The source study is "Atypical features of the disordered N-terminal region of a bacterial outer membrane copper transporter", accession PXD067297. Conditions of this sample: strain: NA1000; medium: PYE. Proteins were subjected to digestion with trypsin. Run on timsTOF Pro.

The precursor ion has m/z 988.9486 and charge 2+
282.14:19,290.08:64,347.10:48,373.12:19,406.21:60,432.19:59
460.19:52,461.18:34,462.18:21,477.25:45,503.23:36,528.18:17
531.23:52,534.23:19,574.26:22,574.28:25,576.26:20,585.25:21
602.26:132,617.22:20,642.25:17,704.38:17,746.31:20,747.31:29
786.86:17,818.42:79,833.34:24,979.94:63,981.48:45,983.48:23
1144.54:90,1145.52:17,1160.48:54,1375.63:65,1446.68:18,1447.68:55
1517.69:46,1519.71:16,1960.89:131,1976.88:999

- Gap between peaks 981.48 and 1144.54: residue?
  The match is tyrosine (Y): gap 163.06, residue mass 163.06.

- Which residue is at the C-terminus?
  Lysine (K)

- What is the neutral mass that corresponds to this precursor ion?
  Neutral mass: 1975.883 Da; formula: (m/z − 1.00728) × 2.

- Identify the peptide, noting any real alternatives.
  {"C[+57.0215]EGIAAGSSYYGGQVAGMAK": "secure"}

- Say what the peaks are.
  p 1976.88
b6 602.26
y11 1144.54
y9 818.42
y14 1375.63
b2 290.08
p-H2O++ 979.94
y4 406.21
a4 432.19
b5 531.23
b4 460.19
b3 347.10
y16 1517.69
y5 477.25
y10 981.48
a5 503.23
b9 833.34
b8 746.31
y15 1446.68
y7 704.38